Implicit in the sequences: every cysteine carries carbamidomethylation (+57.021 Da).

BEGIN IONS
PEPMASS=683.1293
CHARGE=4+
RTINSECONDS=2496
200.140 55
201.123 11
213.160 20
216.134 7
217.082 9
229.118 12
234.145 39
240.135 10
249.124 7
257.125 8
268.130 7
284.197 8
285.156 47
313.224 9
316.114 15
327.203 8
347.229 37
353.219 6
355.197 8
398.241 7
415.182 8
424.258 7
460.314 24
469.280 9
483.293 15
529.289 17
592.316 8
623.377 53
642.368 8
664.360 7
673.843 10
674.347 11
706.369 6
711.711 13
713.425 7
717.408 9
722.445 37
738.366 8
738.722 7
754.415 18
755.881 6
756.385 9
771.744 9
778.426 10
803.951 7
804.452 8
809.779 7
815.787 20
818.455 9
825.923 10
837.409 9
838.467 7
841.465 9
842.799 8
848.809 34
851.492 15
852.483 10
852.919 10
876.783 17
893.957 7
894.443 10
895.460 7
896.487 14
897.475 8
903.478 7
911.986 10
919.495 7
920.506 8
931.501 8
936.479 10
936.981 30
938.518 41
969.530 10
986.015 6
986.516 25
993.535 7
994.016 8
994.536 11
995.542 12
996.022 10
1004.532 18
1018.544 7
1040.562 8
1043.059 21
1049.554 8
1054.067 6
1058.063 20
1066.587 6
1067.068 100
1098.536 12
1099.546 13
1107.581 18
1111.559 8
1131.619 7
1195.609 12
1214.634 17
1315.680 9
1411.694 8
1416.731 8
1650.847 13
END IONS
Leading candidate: GQVLAKPGSIKPHTTFESEVYILSK - 0.99
Molecular formula: C125H201N31O37; Mass error: +3.0 ppm; Explained intensity: 59%; Bonds covered: 17 of 24; Observed mass: 2728.488 Da; Order taken from the database: G1-Q2, G8-K11, P12-H13, F16-E17, S24-K25
Peak labels:
y19++	1067.068
AK internal	200.140
y5	623.377
b3	285.156
y8	938.518
y2	234.145
y3	347.229
y6	722.445
y23+++	848.809
y4	460.314
VL internal	213.160
y22+++	815.787
y19-H2O++	1058.063
y20+++	754.415
b19++	1004.532
y10	1214.634
PGSIK internal	483.293
y7	851.492
b17++	896.487
y19+++	711.711
y14	1650.847
EV internal	229.118
SI internal	201.123
y14++	825.923
b19-NH3++	996.022
y7 iso1	852.483
b5	469.280
LAK internal	313.224
y11	1315.680
ES internal	217.082
VLA internal	284.197
PGSI internal	355.197
b18-NH3++	931.501
y9-H2O	1049.554
y12	1416.731
y8-H2O	920.506
b4	398.241
y2-H2O	216.134
y18++	1018.544
TF internal	249.124
b3-NH3	268.130
b20++	1054.067
Probable second peptide in the scan: AIAAAQQALPAWR (2+, m/z 683.88): b4 327.203, y4 529.289, y5 642.368, y7 841.465, y8 969.530, y9 1040.562

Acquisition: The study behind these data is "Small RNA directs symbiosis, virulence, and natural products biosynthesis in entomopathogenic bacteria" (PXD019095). Sample origin: Photorhabdus laumondii. The protease used was trypsin. Recorded on Q Exactive.